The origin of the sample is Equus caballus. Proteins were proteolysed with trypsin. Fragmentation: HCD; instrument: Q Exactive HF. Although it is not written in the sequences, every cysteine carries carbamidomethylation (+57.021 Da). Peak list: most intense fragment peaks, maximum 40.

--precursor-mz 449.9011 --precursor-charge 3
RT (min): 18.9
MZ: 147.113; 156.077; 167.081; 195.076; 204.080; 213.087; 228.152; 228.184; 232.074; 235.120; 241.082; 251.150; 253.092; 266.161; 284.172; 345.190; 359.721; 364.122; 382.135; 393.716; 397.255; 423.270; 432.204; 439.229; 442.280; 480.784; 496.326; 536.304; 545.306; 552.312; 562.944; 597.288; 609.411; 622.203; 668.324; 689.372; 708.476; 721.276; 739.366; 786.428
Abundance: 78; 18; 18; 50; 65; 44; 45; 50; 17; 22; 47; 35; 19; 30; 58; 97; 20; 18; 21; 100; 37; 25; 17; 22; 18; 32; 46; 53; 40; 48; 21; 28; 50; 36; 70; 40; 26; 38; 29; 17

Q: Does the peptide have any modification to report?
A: No modifications to list.

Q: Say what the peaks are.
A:
* 147.113 = y(1) +K
* 284.172 = y(2) +H
* 397.255 = y(3) +L
* 496.326 = y(4) +V
* 609.411 = y(5) +L
* 708.476 = y(6) +V
* 423.270 = y(7)(2+) +H
* 480.784 = y(8)(2+) +D
* 545.306 = y(9)(2+) +E
* 266.161 = y(2)-18
* 536.304 = y(9)-18(2+)
* 241.082 = b(2)-18
* 721.276 = b(6)-18
* 364.122 = internal EDH-18
* 382.135 = internal EDH

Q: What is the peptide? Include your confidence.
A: EEEDHVLVLHK
Confidence: firm
Close rivals: none found

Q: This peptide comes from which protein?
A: Protein disulfide-isomerase (P4HB, F7B821), residues 23 to 33.

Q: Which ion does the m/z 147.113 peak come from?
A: The ion observed at m/z 147.113 is y(1). It represents the last residue (K), charge 1+.

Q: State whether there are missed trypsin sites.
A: None were missed.

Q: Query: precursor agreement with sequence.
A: Computed m/z 449.9016, giving -1.2 ppm error.